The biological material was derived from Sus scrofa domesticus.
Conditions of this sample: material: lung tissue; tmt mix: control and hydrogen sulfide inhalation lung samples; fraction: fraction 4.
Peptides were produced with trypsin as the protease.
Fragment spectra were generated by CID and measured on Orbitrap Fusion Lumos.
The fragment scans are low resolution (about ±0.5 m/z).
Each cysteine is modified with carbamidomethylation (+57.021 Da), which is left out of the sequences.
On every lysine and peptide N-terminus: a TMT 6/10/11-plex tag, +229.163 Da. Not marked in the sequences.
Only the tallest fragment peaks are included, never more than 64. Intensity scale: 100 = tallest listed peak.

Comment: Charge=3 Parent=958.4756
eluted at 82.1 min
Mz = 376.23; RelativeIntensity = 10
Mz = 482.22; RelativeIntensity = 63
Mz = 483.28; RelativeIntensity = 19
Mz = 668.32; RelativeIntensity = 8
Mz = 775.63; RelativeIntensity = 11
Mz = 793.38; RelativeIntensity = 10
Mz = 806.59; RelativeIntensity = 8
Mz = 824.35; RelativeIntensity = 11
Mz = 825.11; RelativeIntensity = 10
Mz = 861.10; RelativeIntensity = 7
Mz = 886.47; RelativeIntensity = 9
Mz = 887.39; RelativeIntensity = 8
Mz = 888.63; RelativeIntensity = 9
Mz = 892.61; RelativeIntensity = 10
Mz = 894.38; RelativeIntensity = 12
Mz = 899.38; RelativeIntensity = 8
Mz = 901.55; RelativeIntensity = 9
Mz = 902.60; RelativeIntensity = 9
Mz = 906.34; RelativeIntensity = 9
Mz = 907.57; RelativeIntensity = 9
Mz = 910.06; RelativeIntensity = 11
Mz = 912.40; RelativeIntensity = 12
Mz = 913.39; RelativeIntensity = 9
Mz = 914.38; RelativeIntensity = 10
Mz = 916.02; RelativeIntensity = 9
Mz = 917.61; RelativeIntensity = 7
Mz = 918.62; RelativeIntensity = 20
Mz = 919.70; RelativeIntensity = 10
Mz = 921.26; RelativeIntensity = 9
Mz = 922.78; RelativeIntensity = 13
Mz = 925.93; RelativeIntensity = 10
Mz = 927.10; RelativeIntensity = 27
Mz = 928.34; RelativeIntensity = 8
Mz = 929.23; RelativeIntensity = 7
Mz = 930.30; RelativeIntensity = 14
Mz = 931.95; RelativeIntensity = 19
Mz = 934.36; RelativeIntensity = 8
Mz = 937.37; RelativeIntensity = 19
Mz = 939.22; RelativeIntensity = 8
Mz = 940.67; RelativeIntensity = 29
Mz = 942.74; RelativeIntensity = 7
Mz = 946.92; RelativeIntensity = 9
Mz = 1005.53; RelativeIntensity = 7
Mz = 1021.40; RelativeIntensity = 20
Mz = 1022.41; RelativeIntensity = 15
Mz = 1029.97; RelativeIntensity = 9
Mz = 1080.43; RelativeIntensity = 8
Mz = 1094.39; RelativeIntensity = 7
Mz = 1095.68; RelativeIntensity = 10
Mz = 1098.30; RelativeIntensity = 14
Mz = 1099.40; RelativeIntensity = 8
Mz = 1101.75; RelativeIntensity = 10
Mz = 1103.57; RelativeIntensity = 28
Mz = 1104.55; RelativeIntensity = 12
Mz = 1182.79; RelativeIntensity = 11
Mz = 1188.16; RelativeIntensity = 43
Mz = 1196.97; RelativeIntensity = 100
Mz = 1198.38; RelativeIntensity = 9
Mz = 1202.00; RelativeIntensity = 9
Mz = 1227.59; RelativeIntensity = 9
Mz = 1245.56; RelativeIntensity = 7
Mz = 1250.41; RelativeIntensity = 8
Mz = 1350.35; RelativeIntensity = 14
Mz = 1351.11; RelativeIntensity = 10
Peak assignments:
482.22,y4
668.32,y5
912.40,y7
1098.30,y9
806.59,y14++
927.10,y17++
906.34,b6
1021.40,b7
824.35,b14++
888.63,b15++
1103.57,b19++
1196.97,b20++
1350.35,b23++
894.38,y7-H2O
1080.43,y9-H2O
1029.97,b18-H2O++
1094.39,b19-H2O++
483.28,y4 13C
913.39,y7 13C
1022.41,b7 13C
1099.40,y9 13C
Candidate peptides:
* VFLTDTDPSGSLNAQGEDEWPPLR | 90%
Precursor mass error: -1.1 ppm | Share of listed intensity explained: 46% | Backbone bonds with an ion: 9 of 23 | Measured neutral mass: 2872.405 Da | Order not shown by the fragments: V1-T6, P8-G10, S11-A14, G16-E17, D18-E19, P21-L23